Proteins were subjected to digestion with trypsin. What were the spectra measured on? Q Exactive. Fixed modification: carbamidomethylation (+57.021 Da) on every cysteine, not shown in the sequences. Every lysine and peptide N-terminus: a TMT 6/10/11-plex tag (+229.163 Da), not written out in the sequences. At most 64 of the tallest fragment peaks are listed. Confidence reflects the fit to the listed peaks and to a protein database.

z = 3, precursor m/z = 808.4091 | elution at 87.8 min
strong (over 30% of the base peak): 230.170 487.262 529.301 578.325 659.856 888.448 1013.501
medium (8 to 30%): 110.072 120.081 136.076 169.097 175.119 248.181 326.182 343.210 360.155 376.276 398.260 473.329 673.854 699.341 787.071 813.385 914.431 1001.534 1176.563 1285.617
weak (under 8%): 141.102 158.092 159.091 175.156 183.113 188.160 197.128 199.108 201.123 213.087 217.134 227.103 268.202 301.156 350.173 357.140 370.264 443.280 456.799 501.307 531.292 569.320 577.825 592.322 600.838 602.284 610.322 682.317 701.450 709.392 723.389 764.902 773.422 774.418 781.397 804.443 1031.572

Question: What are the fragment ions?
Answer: [(175.12, "y1"), (343.21, "y3"), (487.26, "y5"), (602.28, "y6"), (699.34, "y7"), (350.17, "y7++"), (813.39, "y8"), (914.43, "y9"), (1013.50, "y10"), (1176.56, "y11"), (398.26, "b2"), (529.30, "b3"), (773.42, "b5"), (888.45, "b6"), (1001.53, "b7"), (158.09, "y1-NH3"), (326.18, "y3-NH3"), (682.32, "y7-NH3"), (370.26, "a2"), (501.31, "a3"), (787.07, "parent-CH4SO+++"), (141.10, "int. PA-CO"), (169.10, "int. PA"), (183.11, "int. VT-H2O"), (201.12, "int. VT"), (213.09, "int. PD"), (357.14, "int. PDGS"), (360.16, "int. PFD"), (120.08, "imm(F)"), (136.08, "imm(Y)"), (230.17, "intact tag")]

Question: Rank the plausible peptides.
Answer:
* PAMPFDLM[Oxidation]VYVTNPDGSPAR (0.90)

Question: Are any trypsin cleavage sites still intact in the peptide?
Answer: There are none.